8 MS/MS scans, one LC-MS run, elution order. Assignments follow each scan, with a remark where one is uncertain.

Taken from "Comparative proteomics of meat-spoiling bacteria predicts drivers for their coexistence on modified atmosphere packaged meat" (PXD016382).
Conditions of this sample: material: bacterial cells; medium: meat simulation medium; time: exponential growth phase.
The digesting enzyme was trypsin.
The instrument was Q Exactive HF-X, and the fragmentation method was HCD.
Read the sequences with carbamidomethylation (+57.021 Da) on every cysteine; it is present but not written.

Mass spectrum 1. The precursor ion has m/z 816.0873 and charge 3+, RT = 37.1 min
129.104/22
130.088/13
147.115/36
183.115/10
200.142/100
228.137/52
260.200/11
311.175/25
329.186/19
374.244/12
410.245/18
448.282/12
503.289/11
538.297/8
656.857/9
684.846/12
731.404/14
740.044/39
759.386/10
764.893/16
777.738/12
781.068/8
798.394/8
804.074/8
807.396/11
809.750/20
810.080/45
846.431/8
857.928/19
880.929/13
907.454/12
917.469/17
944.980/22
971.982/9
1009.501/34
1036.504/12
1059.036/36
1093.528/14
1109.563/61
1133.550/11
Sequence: NLTVEKQDREVTDADVEENIK at M+1 (prob. 99%)
Molecular formula: C101H169N29O41 | Protein match: Trigger factor (tig, A0A4R9CHU2) | Protein's organism: Carnobacterium divergens | Order taken from the database: Q7-D8, R9-V11, T12-D13
Identified fragments:
129.104	y1-H2O
130.088	y1-NH3
147.115	y1
200.142	a2
228.137	b2
260.200	y2
311.175	b3-H2O
329.186	b3
374.244	y3
410.245	b4-H2O
503.289	y4
656.857	b11²⁺
731.404	y6
740.044	y19³⁺
759.386	y13²⁺
764.893	b13²⁺
777.738	y20³⁺
809.750	prec-H2O³⁺
810.080	prec-NH3³⁺
846.431	y7
857.928	b15²⁺
880.929	y15²⁺
907.454	b16²⁺
917.469	y8
944.980	y16²⁺
971.982	b17²⁺
1009.501	y17²⁺
1036.504	b18²⁺
1059.036	y18²⁺
1093.528	b19²⁺
1109.563	y19²⁺
1133.550	y10

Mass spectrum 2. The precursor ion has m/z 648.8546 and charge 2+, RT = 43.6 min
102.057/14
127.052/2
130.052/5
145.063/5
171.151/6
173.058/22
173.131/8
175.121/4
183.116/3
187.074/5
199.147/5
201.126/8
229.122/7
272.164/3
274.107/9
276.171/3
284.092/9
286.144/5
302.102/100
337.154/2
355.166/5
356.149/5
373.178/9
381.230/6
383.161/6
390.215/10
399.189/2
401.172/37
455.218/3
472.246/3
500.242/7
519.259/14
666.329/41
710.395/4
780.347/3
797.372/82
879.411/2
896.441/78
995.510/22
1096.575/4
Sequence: unidentified

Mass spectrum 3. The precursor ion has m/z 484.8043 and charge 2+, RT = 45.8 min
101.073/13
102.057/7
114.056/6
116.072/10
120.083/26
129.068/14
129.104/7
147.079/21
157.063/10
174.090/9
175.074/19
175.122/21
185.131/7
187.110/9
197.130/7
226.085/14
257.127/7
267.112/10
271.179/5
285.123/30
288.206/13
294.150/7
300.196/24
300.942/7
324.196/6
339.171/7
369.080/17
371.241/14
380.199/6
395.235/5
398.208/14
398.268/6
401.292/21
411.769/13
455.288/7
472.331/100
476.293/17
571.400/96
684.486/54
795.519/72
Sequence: SS[Dehydrated]QLVAIIR (prob. 45%); S[Dehydrated]SQLVAIIR (prob. 45%)
Protein match: DUF1797 domain-containing protein (CKN69_07990, A0A2R7ZZF7) | Protein's organism: Carnobacterium divergens
Identified fragments, assuming the first:
101.073	immonium Q
129.068	a2
157.063	b2
175.122	y1
185.131	AI internal
257.127	a3
267.112	b3-H2O
271.179	y2-NH3
285.123	b3
288.206	y2
380.199	b4-H2O
398.208	b4
398.268	y7-NH3²⁺
401.292	y3
472.331	y4
476.293	prec-NH3²⁺
571.400	y5
684.486	y6
795.519	y7-NH3

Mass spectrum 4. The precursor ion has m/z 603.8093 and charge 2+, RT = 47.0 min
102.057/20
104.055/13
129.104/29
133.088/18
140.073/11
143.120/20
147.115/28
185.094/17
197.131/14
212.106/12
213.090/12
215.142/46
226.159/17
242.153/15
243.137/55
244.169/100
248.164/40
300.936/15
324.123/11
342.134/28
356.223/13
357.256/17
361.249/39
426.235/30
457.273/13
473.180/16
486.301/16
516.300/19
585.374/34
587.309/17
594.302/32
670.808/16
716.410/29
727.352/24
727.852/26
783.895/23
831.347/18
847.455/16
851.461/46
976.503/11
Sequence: QTEMMVELPK at M+1 (prob. 99%)
Molecular formula: C51H88N12O17S2 | Protein match: Hydroxyacid dehydrogenase (CKN69_07155, A0A7Z8G4I7) | Protein's organism: Carnobacterium divergens | Order taken from the database: Q1-T2
Identified fragments:
102.057	immonium E
104.055	immonium M
129.104	y1-H2O
147.115	y1
212.106	b2-H2O
213.090	b2-NH3
226.159	y2-H2O
244.169	y2
342.134	b3-NH3
357.256	y3
473.180	b4-NH3
486.301	y4
585.374	y5
594.302	prec-H2O²⁺
716.410	y6
831.347	b7-H2O
847.455	y7
976.503	y8

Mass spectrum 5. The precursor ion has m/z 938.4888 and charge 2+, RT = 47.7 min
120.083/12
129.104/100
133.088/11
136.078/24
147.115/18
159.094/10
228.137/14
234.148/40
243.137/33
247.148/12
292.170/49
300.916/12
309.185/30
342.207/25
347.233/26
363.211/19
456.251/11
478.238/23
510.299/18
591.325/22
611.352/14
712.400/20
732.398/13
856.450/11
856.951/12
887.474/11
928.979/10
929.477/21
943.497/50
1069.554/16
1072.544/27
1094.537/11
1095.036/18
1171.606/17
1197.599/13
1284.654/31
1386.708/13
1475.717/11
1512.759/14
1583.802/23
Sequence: YKADLSQEDITTYLSK at M+1 (prob. 99%)
Molecular formula: C83H131N19O30 | Protein match: Uncharacterized protein (CKN69_01465, A0A2R7ZYL4) | Protein's organism: Carnobacterium divergens | Order taken from the database: E8-I10
Identified fragments:
129.104	y1-H2O
136.078	immonium Y
147.115	y1
234.148	y2
292.170	b2
347.233	y3
363.211	b3
478.238	b4
510.299	y4
591.325	b5
611.352	y5
712.400	y6
856.450	y15²⁺
856.951	y15²⁺ M+1
928.979	prec-H2O²⁺
929.477	prec-NH3²⁺
1069.554	y9
1197.599	y10
1284.654	y11
1512.759	y13
1583.802	y14

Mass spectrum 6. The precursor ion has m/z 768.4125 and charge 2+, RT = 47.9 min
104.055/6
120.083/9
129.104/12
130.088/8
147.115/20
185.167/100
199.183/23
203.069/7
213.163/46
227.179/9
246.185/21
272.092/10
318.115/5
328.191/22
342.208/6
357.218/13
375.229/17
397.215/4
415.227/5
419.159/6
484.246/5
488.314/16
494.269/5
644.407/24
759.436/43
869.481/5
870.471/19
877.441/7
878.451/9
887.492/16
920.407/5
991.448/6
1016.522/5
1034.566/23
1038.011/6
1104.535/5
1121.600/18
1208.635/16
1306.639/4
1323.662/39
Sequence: LVDSSFQN[Deamidated]GVIEVK (prob. 99%)
Molecular formula: C68H110N16O24 | Order taken from the database: L1-V2, G9-V10
Identified fragments:
120.083	immonium F
129.104	y1-H2O
130.088	y1-NH3
147.115	y1
185.167	a2
203.069	DS internal
213.163	b2
246.185	y2
328.191	b3
342.208	VIE internal
357.218	y3-H2O
375.229	y3
397.215	b4-H2O
415.227	b4
484.246	b5-H2O
488.314	y4
644.407	y6
759.436	y7
869.481	y8-H2O
870.471	y8-NH3
887.492	y8
1034.566	y9
1121.600	y10
1208.635	y11
1306.639	y12-NH3
1323.662	y12

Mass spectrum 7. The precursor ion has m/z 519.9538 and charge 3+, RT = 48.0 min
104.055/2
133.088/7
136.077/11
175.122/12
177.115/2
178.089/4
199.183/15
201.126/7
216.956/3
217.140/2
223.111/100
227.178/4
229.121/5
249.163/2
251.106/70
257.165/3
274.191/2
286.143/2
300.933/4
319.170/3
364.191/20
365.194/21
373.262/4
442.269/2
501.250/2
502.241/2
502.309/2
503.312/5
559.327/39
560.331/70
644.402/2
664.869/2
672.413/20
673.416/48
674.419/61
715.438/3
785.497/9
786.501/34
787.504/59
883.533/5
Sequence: VELMSNPAALMRPK at M+1 (prob. 45%); something else (prob. 55%)
Identified fragments:
104.055	immonium M
201.126	a2
229.121	b2
442.269	y8²⁺
644.402	y5
664.869	y12²⁺
715.438	y6
883.533	y8

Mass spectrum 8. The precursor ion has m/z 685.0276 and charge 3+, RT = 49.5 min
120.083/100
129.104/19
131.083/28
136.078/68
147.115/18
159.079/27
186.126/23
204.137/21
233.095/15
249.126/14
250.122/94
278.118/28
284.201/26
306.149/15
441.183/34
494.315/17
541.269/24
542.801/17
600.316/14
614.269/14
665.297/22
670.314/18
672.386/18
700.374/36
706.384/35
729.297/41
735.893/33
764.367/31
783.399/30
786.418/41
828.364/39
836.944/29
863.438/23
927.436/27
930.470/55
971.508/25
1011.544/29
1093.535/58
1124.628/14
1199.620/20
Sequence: GKIEMLPNGAIVVDEYM[Oxidation]R at M+2 (prob. 90%)
Molecular formula: C89H147N23O28S2 | Protein match: NADH oxidase (CKN69_08080, A0A7Z8G4T1) | Protein's organism: Carnobacterium divergens | Order taken from the database: G1-K2, I3-L6, P7-A10, E15-R18
Identified fragments:
136.078	immonium Y
186.126	b2
284.201	AIV internal
614.269	y4
665.297	y5-CH4SO
672.386	b6
729.297	y5
764.367	y6-CH4SO
828.364	y6
863.438	y7-CH4SO
927.436	y7
930.470	b17-NH3²⁺
1011.544	b10
1124.628	b11